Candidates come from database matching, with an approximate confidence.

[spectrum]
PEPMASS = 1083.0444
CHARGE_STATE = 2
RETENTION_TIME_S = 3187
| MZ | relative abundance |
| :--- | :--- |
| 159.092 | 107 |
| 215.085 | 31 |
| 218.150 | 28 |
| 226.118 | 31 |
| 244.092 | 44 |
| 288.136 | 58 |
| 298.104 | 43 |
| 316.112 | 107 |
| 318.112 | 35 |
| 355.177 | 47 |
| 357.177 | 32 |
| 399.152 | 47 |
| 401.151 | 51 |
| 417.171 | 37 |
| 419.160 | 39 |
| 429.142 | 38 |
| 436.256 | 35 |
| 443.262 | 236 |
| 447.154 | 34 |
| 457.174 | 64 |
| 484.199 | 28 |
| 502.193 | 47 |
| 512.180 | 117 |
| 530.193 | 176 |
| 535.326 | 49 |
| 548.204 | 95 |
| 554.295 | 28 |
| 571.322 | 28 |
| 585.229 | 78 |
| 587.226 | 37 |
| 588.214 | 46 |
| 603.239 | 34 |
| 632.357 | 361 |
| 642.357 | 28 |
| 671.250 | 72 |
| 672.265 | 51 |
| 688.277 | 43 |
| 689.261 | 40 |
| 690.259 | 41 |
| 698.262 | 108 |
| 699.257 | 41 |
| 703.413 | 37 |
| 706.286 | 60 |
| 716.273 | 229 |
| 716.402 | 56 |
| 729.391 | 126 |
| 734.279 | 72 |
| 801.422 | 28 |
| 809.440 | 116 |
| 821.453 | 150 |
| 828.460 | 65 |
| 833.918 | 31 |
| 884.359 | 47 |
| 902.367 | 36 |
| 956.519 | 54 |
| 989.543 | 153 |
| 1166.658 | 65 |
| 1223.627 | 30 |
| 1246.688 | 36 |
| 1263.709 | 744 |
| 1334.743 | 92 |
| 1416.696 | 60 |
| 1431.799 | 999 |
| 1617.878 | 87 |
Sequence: EGEMTWPAPPIQVSAQPQAK (0.99)
Matched intensity: 74%; Bonds covered: 14 of 19; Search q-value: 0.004; Organism: Photorhabdus laumondii
Marked peaks: 1431.799 [y14] | 1263.709 [y12] | 632.357 [y12^2] | 443.262 [y4] | 716.273 [b6-H2O] | 530.193 [b5-H2O] | 729.391 [y7] | 809.440 [y15^2] | 316.112 [b3] | 159.092 [imm W] | 548.204 [b5] | 1334.743 [y13] | 1617.878 [y15] | 734.279 [b6] | 1166.658 [y11] | 828.460 [y8] | 706.286 [a6] | 288.136 [int TW] | 716.402 [y14^2] | 956.519 [y9] | 535.326 [int PPIQV] | 884.359 [b8-H2O] | 355.177 [int WPA] | 298.104 [b3-H2O] | 419.160 [a4] | 429.142 [b4-H2O] | 1246.688 [y12-NH3] | 902.367 [b8] | 436.256 [int PPIQ] | 318.112 [int GEM] | 447.154 [b4] | 226.118 [int QP] | 218.150 [y2] | 642.357 [y6] | 571.322 [y5] | 554.295 [y5-NH3]

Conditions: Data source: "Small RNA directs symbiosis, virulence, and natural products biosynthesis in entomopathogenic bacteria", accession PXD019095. Species sampled: Photorhabdus laumondii. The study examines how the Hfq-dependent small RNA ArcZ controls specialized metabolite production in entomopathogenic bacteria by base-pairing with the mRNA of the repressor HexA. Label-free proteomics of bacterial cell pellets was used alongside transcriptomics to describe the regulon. The enzyme used for digestion was trypsin. The spectra were recorded on Q Exactive.